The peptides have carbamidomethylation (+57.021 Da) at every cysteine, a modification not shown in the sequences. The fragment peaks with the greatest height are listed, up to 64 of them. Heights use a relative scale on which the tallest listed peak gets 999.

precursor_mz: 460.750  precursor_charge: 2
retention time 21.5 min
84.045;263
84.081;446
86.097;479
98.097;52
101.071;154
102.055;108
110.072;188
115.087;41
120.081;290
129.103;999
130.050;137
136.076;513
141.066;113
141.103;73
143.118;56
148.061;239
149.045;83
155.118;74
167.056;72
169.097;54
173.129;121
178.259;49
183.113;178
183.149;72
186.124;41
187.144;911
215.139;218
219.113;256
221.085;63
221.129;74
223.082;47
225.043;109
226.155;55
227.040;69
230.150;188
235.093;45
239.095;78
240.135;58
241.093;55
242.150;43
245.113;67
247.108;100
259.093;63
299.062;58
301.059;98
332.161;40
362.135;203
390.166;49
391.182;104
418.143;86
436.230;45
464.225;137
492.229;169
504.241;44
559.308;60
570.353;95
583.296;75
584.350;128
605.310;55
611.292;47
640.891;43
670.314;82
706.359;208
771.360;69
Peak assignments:
y1+ 148.061
y3+ 391.182
y4+ 492.229
y5+ 605.310
y6+ 706.359
b2+ 215.139
y1-H2O+ 130.050
a2+ 187.144
imm E-H2O 84.045
imm K-NH3 84.081
imm L/I 86.097
imm E 102.055
Possible peptides:
* TLTLTKDE (secure, 98%)
Elemental formula: C39H69N9O16; Precursor neutral mass: 919.485 Da; Specificity: one end was not made by the enzyme; Order taken from the database: T1-L2, K6-D7

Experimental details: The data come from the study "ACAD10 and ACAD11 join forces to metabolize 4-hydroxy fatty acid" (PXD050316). Organism of origin: Homo sapiens. The study examines how ACAD10 and ACAD11 metabolize 4-hydroxy fatty acids and how ACAD10 is internally cleaved during maturation. This dataset contains proteomic analysis of HA-tagged ACAD10 pulled down from HepG2 cells, used to map the internal cleavage site of ACAD10 by searching with trypsin or GluC (semi-specific) digestion settings. Conditions of this sample: material: cell lysate affinity pull-down; extract: anti-HA pull-down. The protein sample was treated with Glu-C for digestion. Mass spectrometer: Orbitrap Fusion Lumos. Fragmentation method: HCD.